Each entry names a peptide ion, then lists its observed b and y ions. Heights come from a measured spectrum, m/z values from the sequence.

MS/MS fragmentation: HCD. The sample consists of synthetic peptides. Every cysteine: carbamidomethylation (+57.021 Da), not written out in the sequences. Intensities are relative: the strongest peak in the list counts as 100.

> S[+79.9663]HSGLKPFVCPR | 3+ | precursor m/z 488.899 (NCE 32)
[
mz = 175.119 | intensity = 6 | ann = y1
mz = 216.605 | intensity = 1 | ann = y3²⁺
mz = 272.172 | intensity = 9 | ann = y2
mz = 305.065 | intensity = 9 | ann = b2
mz = 339.673 | intensity = 1 | ann = y5²⁺
mz = 388.200 | intensity = 77 | ann = y6²⁺
mz = 392.097 | intensity = 2 | ann = b3
mz = 432.202 | intensity = 34 | ann = y3
mz = 449.118 | intensity = 5 | ann = b4
mz = 452.247 | intensity = 7 | ann = y7²⁺
mz = 531.271 | intensity = 82 | ann = y4
mz = 537.300 | intensity = 3 | ann = y9²⁺
mz = 562.202 | intensity = 3 | ann = b5
mz = 580.816 | intensity = 11 | ann = y10²⁺
mz = 678.339 | intensity = 75 | ann = y5
mz = 775.392 | intensity = 100 | ann = y6
mz = 903.487 | intensity = 2 | ann = y7
]

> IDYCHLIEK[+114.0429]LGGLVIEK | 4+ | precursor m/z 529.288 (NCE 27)
[
mz = 147.113 | intensity = 9 | ann = y1
mz = 229.118 | intensity = 19 | ann = b2
mz = 276.155 | intensity = 7 | ann = y2
mz = 389.239 | intensity = 12 | ann = y3
mz = 488.308 | intensity = 16 | ann = y4
mz = 535.832 | intensity = 8 | ann = y9²⁺
mz = 600.353 | intensity = 9 | ann = y10²⁺
mz = 601.392 | intensity = 5 | ann = y5
mz = 629.345 | intensity = 27 | ann = y15³⁺
mz = 643.814 | intensity = 24 | ann = b9²⁺
mz = 656.895 | intensity = 6 | ann = y11²⁺
mz = 658.413 | intensity = 21 | ann = y6
mz = 667.687 | intensity = 51 | ann = y16³⁺
mz = 689.271 | intensity = 10 | ann = b5
mz = 715.435 | intensity = 100 | ann = y7
mz = 757.377 | intensity = 4 | ann = b12²⁺
mz = 781.967 | intensity = 4 | ann = y13²⁺
mz = 802.355 | intensity = 15 | ann = b6
mz = 828.519 | intensity = 23 | ann = y8
mz = 861.982 | intensity = 4 | ann = y14²⁺
mz = 863.453 | intensity = 5 | ann = b14²⁺
]

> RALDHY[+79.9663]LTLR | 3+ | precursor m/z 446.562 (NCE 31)
[
mz = 175.119 | intensity = 35 | ann = y1
mz = 288.203 | intensity = 13 | ann = y2
mz = 297.161 | intensity = 75 | ann = b5²⁺
mz = 341.230 | intensity = 7 | ann = b3
mz = 389.251 | intensity = 32 | ann = y3
mz = 418.676 | intensity = 52 | ann = b6²⁺
mz = 441.715 | intensity = 27 | ann = y6²⁺
mz = 456.257 | intensity = 100 | ann = b4
mz = 475.218 | intensity = 15 | ann = b7²⁺
mz = 499.229 | intensity = 3 | ann = y7²⁺
mz = 502.335 | intensity = 67 | ann = y4
mz = 525.742 | intensity = 4 | ann = b8²⁺
mz = 555.771 | intensity = 4 | ann = y8²⁺
mz = 591.289 | intensity = 13 | ann = y9²⁺
mz = 593.315 | intensity = 40 | ann = b5
mz = 745.364 | intensity = 63 | ann = y5
mz = 836.345 | intensity = 3 | ann = b6
mz = 882.423 | intensity = 3 | ann = y6
]

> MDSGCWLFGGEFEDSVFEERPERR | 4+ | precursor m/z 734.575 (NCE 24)
[
mz = 175.119 | intensity = 17 | ann = y1
mz = 247.075 | intensity = 38 | ann = b2
mz = 334.107 | intensity = 8 | ann = b3
mz = 421.733 | intensity = 8 | ann = y6²⁺
mz = 473.904 | intensity = 5 | ann = y11³⁺
mz = 486.254 | intensity = 6 | ann = y7²⁺
mz = 551.159 | intensity = 6 | ann = b5
mz = 559.789 | intensity = 20 | ann = y8²⁺
mz = 565.941 | intensity = 33 | ann = y13³⁺
mz = 608.955 | intensity = 7 | ann = y14³⁺
mz = 609.323 | intensity = 9 | ann = y9²⁺
mz = 627.962 | intensity = 14 | ann = y15³⁺
mz = 646.970 | intensity = 46 | ann = y16³⁺
mz = 652.839 | intensity = 39 | ann = y10²⁺
mz = 695.992 | intensity = 95 | ann = y17³⁺
mz = 710.352 | intensity = 70 | ann = y11²⁺
mz = 733.687 | intensity = 31 | ann = y18³⁺
mz = 737.238 | intensity = 34 | ann = b6
mz = 774.874 | intensity = 58 | ann = y12²⁺
mz = 795.713 | intensity = 33 | ann = y19³⁺
mz = 848.408 | intensity = 60 | ann = y13²⁺
mz = 849.057 | intensity = 13 | ann = y20³⁺
mz = 850.322 | intensity = 35 | ann = b7
mz = 868.064 | intensity = 8 | ann = y21³⁺
mz = 897.075 | intensity = 49 | ann = y22³⁺
mz = 912.929 | intensity = 16 | ann = y14²⁺
mz = 935.417 | intensity = 42 | ann = y23³⁺
mz = 941.440 | intensity = 30 | ann = y15²⁺
mz = 969.951 | intensity = 100 | ann = y16²⁺
mz = 1043.485 | intensity = 63 | ann = y17²⁺
mz = 1100.027 | intensity = 14 | ann = y18²⁺
mz = 1240.476 | intensity = 9 | ann = b11
]